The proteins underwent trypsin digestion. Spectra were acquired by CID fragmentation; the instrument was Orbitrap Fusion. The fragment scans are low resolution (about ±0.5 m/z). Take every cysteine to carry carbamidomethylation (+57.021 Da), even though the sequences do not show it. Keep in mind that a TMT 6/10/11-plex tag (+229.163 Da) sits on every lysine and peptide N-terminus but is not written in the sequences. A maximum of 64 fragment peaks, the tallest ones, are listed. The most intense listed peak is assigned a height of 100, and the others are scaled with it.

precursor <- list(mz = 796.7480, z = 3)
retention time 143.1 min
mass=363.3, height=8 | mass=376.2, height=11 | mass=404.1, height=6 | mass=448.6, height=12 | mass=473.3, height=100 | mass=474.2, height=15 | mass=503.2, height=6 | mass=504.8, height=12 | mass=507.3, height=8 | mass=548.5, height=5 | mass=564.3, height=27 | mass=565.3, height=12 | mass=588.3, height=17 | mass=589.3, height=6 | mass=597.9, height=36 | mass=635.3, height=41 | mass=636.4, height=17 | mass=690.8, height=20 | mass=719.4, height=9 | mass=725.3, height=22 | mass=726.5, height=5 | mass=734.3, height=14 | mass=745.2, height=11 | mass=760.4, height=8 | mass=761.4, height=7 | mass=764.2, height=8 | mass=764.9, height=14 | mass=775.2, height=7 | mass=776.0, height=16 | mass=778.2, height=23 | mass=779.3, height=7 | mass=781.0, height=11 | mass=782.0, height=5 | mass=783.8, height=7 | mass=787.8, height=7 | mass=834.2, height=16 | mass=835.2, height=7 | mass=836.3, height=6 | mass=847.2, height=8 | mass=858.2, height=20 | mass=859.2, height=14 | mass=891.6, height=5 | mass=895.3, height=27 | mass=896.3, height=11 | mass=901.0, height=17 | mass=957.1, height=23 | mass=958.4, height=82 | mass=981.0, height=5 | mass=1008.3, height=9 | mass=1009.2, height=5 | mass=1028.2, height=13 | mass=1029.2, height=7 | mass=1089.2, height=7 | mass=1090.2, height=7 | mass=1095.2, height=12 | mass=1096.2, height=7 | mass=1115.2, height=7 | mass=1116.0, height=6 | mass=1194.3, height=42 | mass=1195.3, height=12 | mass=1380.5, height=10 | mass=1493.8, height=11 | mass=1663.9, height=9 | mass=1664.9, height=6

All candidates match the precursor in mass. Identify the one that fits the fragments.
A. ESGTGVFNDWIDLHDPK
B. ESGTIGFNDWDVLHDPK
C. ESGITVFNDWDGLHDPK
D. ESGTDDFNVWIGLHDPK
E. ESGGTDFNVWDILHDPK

Answer: D
How many b and y ions does each candidate match? 10 for A, 11 for B, 13 for C, 22 for D and 10 for E.

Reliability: 0.99
Ion assignments:
| m/z | ion |
|---|---|
| 363.3 | y4 2+ |
| 376.2 | y1 |
| 473.3 | y2 |
| 474.2 | y2 isotope |
| 503.2 | b3 |
| 504.8 | y7 2+ |
| 588.3 | y3 |
| 589.3 | y3 isotope |
| 597.9 | y8 2+ or b9 2+ |
| 690.8 | b10 2+ |
| 719.4 | b5 |
| 725.3 | y4 |
| 726.5 | y4 isotope |
| 776.0 | b12 2+ |
| 778.2 | y11 2+ |
| 834.2 | b6 |
| 895.3 | y6 |
| 896.3 | y6 isotope |
| 901.0 | b14 2+ |
| 958.4 | b15 2+ |
| 1008.3 | y7 |
| 1009.2 | y7 isotope |
| 1095.2 | b8 |
| 1096.2 | b8 isotope |
| 1194.3 | b9 or y8 |
| 1380.5 | b10 |
| 1493.8 | b11 |
| 1663.9 | b13 |
| 1664.9 | b13 isotope |